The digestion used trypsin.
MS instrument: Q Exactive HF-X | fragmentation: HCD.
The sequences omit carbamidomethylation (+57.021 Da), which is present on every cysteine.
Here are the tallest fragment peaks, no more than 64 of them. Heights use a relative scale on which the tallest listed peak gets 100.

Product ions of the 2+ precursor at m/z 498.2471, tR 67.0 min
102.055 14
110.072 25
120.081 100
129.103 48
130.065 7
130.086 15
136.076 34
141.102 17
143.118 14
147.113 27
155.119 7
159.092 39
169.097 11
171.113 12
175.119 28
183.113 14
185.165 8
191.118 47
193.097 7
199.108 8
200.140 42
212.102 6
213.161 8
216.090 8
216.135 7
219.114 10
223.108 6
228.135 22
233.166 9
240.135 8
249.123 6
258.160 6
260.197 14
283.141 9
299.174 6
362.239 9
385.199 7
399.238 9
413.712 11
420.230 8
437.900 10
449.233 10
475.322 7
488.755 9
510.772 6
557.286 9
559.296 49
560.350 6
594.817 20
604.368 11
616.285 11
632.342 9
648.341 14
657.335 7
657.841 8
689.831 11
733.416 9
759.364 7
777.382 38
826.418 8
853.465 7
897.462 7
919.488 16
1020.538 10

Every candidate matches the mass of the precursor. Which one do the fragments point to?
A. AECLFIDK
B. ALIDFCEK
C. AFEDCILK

C. The matched b and y ions number 1 for A, 1 for B and 5 for C.

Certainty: 0.98
What each peak is:
- 102.06: imm(E)
- 120.08: imm(F)
- 129.10: y1-H2O
- 130.09: y1-NH3
- 147.11: y1
- 191.12: a2
- 219.11: b2
- 260.20: y2
- 648.34: y5
- 777.38: y6